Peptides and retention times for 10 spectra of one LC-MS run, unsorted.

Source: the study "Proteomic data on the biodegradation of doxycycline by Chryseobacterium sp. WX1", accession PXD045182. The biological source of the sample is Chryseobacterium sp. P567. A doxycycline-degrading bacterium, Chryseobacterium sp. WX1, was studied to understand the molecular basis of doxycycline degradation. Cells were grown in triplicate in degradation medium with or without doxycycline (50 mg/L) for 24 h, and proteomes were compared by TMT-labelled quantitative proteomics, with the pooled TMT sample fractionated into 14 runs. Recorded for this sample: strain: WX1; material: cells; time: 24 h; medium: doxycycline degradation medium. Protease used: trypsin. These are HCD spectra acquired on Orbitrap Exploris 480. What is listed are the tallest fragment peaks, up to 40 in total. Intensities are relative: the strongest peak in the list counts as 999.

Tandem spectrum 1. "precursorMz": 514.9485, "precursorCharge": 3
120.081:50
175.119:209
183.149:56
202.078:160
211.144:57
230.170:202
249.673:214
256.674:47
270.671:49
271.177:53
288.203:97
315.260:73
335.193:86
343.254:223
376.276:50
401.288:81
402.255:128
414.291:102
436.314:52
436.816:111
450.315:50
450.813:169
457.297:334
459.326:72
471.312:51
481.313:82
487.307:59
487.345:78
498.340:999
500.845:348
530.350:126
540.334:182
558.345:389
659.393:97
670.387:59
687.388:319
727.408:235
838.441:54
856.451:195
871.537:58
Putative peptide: (tmt)-INTEEGGDPLLR
Probability correct: 0.99
Peak identities: {"175.12": "y1+", "288.20": "y2+", "401.29": "y3+", "498.34": "y4+", "249.67": "y4++", "670.39": "y6+", "727.41": "y7+", "856.45": "y8+", "343.25": "b1+", "457.30": "b2+", "558.35": "b3+", "687.39": "b4+", "271.18": "y2-NH3+", "481.31": "y4-NH3+", "838.44": "y8-H2O+", "540.33": "b3-H2O+", "315.26": "a1+", "530.35": "a3+", "659.39": "a4+", "183.15": "internal-PL-CO", "211.14": "internal-PL", "230.17": "whole tag"}
Elution time: 28.4 minutes

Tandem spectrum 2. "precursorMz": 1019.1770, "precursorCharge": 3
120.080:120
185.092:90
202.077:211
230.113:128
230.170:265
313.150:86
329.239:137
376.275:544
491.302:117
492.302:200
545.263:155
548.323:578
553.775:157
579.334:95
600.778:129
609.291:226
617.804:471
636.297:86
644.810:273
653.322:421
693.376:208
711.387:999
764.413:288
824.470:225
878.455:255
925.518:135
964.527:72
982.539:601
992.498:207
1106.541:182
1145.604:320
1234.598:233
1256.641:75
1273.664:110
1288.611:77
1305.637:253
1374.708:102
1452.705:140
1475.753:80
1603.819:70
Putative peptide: (tmt)-VYSNANNNQAFGATTQYGTIYGDK(tmt)
Probability correct: 0.99
Peak identities: {"376.28": "y1+", "491.30": "y2+", "548.32": "y3+", "711.39": "y4+", "824.47": "y5+", "925.52": "y6+", "982.54": "y7+", "1145.60": "y8+", "1273.66": "y9+", "1374.71": "y10+", "1475.75": "y11+", "1603.82": "y13+", "329.24": "b1+", "492.30": "b2+", "579.33": "b3+", "693.38": "b4+", "764.41": "b5+", "878.46": "b6+", "992.50": "b7+", "1106.54": "b8+", "1234.60": "b9+", "1305.64": "b10+", "1452.71": "b11+", "964.53": "y7-H2O+", "1256.64": "y9-NH3+", "1288.61": "b10-NH3+", "230.11": "internal-TQ", "120.08": "imm. F", "230.17": "whole tag"}
Elution time: 32.5 minutes

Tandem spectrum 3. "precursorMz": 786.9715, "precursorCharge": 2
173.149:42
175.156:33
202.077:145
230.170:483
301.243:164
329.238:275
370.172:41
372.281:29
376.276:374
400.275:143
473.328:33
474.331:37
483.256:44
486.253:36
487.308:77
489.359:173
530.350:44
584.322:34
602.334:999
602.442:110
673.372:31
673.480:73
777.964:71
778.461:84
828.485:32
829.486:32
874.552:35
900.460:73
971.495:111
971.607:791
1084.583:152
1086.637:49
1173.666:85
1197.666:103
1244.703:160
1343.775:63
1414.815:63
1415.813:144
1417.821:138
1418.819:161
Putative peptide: (tmt)-VASDPSNALIK(tmt)
Probability correct: 0.99
Peak identities: {"376.28": "y1+", "489.36": "y2+", "602.44": "y3+", "673.48": "y4+", "874.55": "y6+", "971.61": "y7+", "1086.64": "y8+", "1173.67": "y9+", "1244.70": "y10+", "329.24": "b1+", "400.28": "b2+", "487.31": "b3+", "602.33": "b4+", "900.46": "b7+", "971.50": "b8+", "1084.58": "b9+", "1197.67": "b10+", "584.32": "b4-H2O+", "301.24": "a1+", "372.28": "a2+", "777.96": "parent-H2O++", "778.46": "parent-NH3++", "370.17": "internal-PSNA", "483.26": "internal-PSNAL", "230.17": "whole tag"}
Elution time: 29.1 minutes

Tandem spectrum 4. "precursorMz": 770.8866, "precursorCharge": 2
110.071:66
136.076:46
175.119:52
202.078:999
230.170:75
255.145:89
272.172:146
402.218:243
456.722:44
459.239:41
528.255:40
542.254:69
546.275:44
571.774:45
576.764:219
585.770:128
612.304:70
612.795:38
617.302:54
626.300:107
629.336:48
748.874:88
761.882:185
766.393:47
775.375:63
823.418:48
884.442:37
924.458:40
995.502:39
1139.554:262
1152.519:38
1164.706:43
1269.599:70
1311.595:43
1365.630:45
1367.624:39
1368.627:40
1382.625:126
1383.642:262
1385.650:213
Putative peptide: (tmt)-GDGSATGHGNSVPR
Probability correct: 0.99
Peak identities: {"175.12": "y1+", "272.17": "y2+", "629.34": "y6+", "766.39": "y7+", "823.42": "y8+", "924.46": "y9+", "995.50": "y10+", "1139.55": "y12+", "402.22": "b2+", "459.24": "b3+", "546.28": "b4+", "617.30": "b5+", "775.38": "b7+", "456.72": "b8++", "542.25": "b10++", "585.77": "b11++", "1269.60": "b12+", "255.15": "y2-NH3+", "612.30": "y6-NH3+", "528.26": "b4-H2O+", "1152.52": "b11-H2O+", "576.76": "b11-H2O++", "626.30": "b12-H2O++", "761.88": "parent-H2O++", "110.07": "imm. H", "230.17": "whole tag"}
Elution time: 8.8 minutes

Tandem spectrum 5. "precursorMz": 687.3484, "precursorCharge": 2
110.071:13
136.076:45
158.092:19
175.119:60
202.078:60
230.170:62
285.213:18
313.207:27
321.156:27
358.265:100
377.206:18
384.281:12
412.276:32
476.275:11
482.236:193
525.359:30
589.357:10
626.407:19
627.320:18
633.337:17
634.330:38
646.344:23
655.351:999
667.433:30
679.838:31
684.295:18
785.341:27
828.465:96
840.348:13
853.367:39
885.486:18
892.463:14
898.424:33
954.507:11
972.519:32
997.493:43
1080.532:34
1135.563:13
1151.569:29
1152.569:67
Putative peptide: (tmt)-M(ox)VITSDGSYR
Probability correct: 0.99
Peak identities: {"175.12": "y1+", "482.24": "y4+", "684.30": "y6+", "785.34": "y7+", "898.42": "y8+", "997.49": "y9+", "377.21": "b1+", "476.28": "b2+", "589.36": "b3+", "892.46": "b6+", "158.09": "y1-NH3+", "321.16": "y2-NH3+", "412.28": "b2-CH4SO+", "525.36": "b3-CH4SO+", "626.41": "b4-CH4SO+", "828.47": "b6-CH4SO+", "885.49": "b7-CH4SO+", "972.52": "b8-CH4SO+", "655.35": "parent-CH4SO++", "136.08": "imm. Y", "230.17": "whole tag"}
Elution time: 18.2 minutes

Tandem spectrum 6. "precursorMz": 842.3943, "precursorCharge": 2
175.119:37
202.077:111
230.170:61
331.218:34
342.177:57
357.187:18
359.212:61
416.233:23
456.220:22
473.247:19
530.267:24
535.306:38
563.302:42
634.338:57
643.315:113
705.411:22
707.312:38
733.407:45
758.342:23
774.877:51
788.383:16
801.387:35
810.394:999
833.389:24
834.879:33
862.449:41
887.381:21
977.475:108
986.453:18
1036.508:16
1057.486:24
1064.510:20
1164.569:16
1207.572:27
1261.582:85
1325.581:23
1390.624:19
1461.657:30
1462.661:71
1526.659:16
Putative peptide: (tmt)-EGFAVEDSM(ox)NPSR
Probability correct: 0.99
Peak identities: {"175.12": "y1+", "473.25": "y4+", "707.31": "y6+", "359.21": "b1+", "416.23": "b2+", "563.30": "b3+", "634.34": "b4+", "733.41": "b5+", "862.45": "b6+", "977.48": "b7+", "1064.51": "b8+", "1325.58": "b10+", "342.18": "y3-NH3+", "456.22": "y4-NH3+", "643.32": "y6-CH4SO+", "758.34": "y7-CH4SO+", "887.38": "y8-CH4SO+", "986.45": "y9-CH4SO+", "1057.49": "y10-CH4SO+", "1261.58": "y12-CH4SO+", "331.22": "a1+", "535.31": "a3+", "705.41": "a5+", "1036.51": "a8+", "810.39": "parent-CH4SO++", "833.39": "parent-H2O++", "230.17": "whole tag"}
Elution time: 20.9 minutes

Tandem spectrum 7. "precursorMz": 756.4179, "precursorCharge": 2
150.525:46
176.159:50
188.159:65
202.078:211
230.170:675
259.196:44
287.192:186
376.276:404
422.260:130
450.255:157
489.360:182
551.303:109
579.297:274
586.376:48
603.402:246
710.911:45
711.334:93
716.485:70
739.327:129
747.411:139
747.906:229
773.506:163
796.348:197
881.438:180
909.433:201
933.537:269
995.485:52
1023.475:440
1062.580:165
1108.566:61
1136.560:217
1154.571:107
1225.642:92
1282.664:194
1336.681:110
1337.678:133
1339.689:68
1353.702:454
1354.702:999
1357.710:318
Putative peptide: (tmt)-GYEC(cam)GLNLK(tmt)
Probability correct: 0.99
Peak identities: {"376.28": "y1+", "489.36": "y2+", "603.40": "y3+", "716.49": "y4+", "773.51": "y5+", "933.54": "y6+", "1062.58": "y7+", "1225.64": "y8+", "287.19": "b1+", "450.26": "b2+", "579.30": "b3+", "739.33": "b4+", "796.35": "b5+", "909.43": "b6+", "1023.48": "b7+", "1136.56": "b8+", "586.38": "y3-NH3+", "259.20": "a1+", "422.26": "a2+", "551.30": "a3+", "711.33": "a4+", "881.44": "a6+", "995.49": "a7+", "1108.57": "a8+", "747.41": "parent-H2O++", "747.91": "parent-NH3++", "230.17": "whole tag"}
Elution time: 29.0 minutes

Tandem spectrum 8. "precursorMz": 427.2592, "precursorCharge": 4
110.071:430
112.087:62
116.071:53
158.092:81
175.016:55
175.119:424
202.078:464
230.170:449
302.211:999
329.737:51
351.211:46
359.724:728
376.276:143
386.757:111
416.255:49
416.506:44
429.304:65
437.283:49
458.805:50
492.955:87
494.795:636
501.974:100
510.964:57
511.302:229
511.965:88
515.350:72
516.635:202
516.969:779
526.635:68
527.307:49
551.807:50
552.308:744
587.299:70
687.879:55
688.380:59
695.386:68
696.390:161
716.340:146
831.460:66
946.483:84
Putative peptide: (tmt)-AK(tmt)NTDDAK(tmt)R
Probability correct: 0.98
Peak identities: {"175.12": "y1+", "302.21": "y3++", "359.72": "y4++", "329.74": "b2++", "386.76": "b3++", "437.28": "b4++", "494.80": "b5++", "552.31": "b6++", "511.30": "b8+++", "158.09": "y1-NH3+", "515.35": "y2-NH3+", "351.21": "y4-NH3++", "429.30": "internal-AK(tmt)", "688.38": "internal-K(tmt)NTD", "112.09": "imm. R-NH3", "230.17": "whole tag"}
Elution time: 11.2 minutes

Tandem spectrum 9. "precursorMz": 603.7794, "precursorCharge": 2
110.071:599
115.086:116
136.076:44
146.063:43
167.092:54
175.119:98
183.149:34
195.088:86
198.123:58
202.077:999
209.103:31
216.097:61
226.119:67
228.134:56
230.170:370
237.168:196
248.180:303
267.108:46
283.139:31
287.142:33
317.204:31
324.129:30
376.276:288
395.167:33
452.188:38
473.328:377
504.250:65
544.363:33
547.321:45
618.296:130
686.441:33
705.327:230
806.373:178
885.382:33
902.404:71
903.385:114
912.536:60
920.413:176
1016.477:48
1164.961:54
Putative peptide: (ac)-MLNTSNNNTR
Probability correct: 0.99
Peak identities: {"175.12": "y1+", "504.25": "y4+", "618.30": "y5+", "705.33": "y6+", "806.37": "y7+", "920.41": "y8+", "287.14": "b2+", "902.40": "y8-H2O+", "903.39": "y8-NH3+", "1016.48": "y9-NH3+", "146.06": "a1+"}
Elution time: 16.3 minutes

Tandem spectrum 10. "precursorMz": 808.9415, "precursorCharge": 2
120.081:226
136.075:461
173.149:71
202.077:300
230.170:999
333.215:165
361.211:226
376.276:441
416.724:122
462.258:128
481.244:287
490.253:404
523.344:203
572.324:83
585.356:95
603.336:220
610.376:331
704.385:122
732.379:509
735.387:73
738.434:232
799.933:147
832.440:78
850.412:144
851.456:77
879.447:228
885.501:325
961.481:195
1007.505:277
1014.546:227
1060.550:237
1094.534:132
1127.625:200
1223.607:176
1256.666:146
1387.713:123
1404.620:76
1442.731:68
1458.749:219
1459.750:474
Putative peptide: (tmt)-MELEFQSFK(tmt)
Probability correct: 0.99
Peak identities: {"376.28": "y1+", "523.34": "y2+", "610.38": "y3+", "738.43": "y4+", "885.50": "y5+", "1014.55": "y6+", "1127.63": "y7+", "1256.67": "y8+", "361.21": "b1+", "490.25": "b2+", "603.34": "b3+", "732.38": "b4+", "879.45": "b5+", "1007.51": "b6+", "1094.53": "b7+", "1223.61": "b8-H2O+", "333.22": "a1+", "462.26": "a2+", "704.39": "a4+", "851.46": "a5+", "799.93": "parent-H2O++", "120.08": "imm. F", "230.17": "whole tag"}
Elution time: 38.5 minutes